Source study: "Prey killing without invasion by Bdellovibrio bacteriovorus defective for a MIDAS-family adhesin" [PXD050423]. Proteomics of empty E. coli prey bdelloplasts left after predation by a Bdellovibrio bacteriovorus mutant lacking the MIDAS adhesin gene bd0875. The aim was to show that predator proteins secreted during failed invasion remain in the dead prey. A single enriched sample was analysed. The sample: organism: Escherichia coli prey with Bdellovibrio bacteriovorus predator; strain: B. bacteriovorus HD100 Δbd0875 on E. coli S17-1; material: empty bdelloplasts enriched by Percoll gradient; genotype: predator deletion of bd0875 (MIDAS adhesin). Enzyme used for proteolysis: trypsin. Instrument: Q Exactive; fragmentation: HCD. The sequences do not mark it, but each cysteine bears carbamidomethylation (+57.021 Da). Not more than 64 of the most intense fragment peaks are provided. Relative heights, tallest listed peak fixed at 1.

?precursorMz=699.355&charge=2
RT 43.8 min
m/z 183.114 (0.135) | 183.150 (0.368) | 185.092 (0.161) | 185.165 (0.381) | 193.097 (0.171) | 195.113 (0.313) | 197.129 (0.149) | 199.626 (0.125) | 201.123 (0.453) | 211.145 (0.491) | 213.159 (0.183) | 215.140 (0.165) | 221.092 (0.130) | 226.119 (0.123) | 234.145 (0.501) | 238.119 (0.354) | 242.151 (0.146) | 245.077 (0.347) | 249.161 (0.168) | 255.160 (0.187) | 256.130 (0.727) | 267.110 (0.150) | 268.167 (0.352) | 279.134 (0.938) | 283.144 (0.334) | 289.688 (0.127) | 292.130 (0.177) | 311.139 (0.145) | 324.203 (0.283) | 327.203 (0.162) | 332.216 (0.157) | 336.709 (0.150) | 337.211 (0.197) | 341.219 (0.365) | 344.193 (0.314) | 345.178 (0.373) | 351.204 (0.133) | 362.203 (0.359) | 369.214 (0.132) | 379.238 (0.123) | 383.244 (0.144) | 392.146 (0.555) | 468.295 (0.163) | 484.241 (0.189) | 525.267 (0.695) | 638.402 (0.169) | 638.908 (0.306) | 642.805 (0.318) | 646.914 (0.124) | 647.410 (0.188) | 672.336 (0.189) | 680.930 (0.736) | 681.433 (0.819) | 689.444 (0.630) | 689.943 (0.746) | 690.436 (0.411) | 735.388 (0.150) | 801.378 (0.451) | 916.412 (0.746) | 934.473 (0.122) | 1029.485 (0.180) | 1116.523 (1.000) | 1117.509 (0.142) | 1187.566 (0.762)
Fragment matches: 234.145 (y2) | 362.203 (y3) | 525.267 (y4) | 672.336 (y5) | 801.378 (y6) | 916.412 (y7) | 1029.485 (y8) | 1116.523 (y9) | 1187.566 (y10) | 642.805 (y11++) | 211.145 (b2) | 369.214 (b4) | 344.193 (y3-H2O) | 345.178 (y3-NH3) | 351.204 (b4-H2O) | 183.150 (a2) | 341.219 (a4) | 238.119 (internal-PAS-H2O) | 256.130 (internal-PAS) | 392.146 (internal-DEF) | 484.241 (internal-PASID)
Assignment: IPASIDEFYQSK
Probability: 99%
Modified residues: none
Theoretical neutral mass: 1396.6874 Da
Explained intensity: 44%
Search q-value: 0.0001
Neutral mass: 1396.695 Da
Residues the ladder does not order: S11-K12